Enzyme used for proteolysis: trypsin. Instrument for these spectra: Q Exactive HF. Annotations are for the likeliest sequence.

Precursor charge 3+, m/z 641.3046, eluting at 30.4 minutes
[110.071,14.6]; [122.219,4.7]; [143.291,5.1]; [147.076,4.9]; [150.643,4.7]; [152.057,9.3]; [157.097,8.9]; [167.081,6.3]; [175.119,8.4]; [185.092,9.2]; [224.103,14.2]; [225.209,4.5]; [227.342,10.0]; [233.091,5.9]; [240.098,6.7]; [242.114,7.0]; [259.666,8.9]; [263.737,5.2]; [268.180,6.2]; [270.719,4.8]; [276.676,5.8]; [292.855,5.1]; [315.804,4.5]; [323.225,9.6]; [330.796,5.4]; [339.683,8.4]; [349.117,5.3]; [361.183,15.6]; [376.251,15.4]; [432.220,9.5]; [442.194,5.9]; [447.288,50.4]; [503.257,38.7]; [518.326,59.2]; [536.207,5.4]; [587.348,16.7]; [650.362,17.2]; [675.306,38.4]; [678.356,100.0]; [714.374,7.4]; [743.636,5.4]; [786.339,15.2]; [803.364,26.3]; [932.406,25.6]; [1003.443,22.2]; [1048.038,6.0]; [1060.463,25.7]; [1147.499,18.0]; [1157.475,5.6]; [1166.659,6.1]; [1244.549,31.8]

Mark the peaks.
157.097 internal PS-CO | 167.081 internal PS-H2O | 175.119 y1 | 185.092 internal PS | 224.103 internal PSG-H2O | 242.114 internal PSG | 361.183 y3 | 376.251 b1 | 432.220 y4 | 442.194 internal PSGAE | 447.288 b2 | 503.257 y5 | 518.326 b3 | 650.362 a4 | 675.306 y7 | 678.356 b4 | 786.339 y8-NH3 | 803.364 y8 | 932.406 y9 | 1003.443 y10 | 1060.463 y11 | 1147.499 y12 | 1244.549 y13

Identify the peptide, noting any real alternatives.
[+304.2071]-AAAC[+57.0215]PSGAEQGDAAGER (prob. 0.99)

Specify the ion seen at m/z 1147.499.
The peak at m/z 1147.499 comes from y12, that is, the last 12 residues (SGAEQGDAAGER), charge 1+.

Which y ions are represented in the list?
y1, y3, y4, y5, y7, y8, y9, y10, y11, y12 and y13.

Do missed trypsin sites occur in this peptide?
Zero.

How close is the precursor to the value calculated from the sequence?
m/z calculated: 641.3046. Resulting error: 0.0 ppm.